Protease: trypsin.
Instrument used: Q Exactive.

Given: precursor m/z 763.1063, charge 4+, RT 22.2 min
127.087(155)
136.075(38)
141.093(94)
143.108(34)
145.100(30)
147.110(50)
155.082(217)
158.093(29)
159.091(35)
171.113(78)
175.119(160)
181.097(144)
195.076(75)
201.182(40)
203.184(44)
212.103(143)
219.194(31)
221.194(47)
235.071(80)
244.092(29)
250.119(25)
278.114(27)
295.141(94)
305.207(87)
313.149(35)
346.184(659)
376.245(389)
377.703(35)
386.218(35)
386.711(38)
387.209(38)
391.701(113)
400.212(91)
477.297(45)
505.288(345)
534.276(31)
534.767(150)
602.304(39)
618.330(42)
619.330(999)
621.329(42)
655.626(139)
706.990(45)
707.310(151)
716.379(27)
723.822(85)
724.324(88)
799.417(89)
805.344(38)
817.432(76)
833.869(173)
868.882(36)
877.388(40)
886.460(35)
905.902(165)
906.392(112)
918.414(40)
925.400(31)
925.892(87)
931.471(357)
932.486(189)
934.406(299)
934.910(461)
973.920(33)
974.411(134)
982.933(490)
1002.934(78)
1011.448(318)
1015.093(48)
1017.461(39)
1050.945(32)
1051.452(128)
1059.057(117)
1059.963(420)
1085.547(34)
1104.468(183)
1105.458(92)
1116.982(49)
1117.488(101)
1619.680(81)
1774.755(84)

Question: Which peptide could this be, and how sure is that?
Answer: [+304.2054]-AENPTNPGPGGSGYWRPGNSGSGSDGNR
Chance of being right: 0.99

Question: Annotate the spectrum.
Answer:
619.330 b3
346.184 y3
982.933 y20++
934.910 y19++ 13C
1059.963 y22++
376.245 b1
931.471 b6
505.288 b2
1011.448 y21++
934.406 y19++
155.082 int. PG
1104.468 y12
833.869 y16++
905.902 y18++
175.119 y1
127.087 int. PG-CO
212.103 int. NP
655.626 y20+++
974.411 y20-NH3++
1051.452 y22-NH3++
1117.488 y23++ 13C
295.141 int. NPT-H2O
799.417 b5-H2O
724.324 y14++ 13C
925.892 y19-NH3++
723.822 y14++
1002.934 y21-NH3++
817.432 b5
1116.982 y23++
706.990 y22+++
477.297 a2
877.388 y17++
602.304 b3-NH3
805.344 y15++
136.075 imm. Y
868.882 y17-NH3++
313.149 int. NPT
159.091 imm. W
1085.547 b8
973.920 y20-H2O++
1050.945 y22-H2O++
925.400 y19-H2O++
158.093 y1-NH3
244.092 int. EN
716.379 b4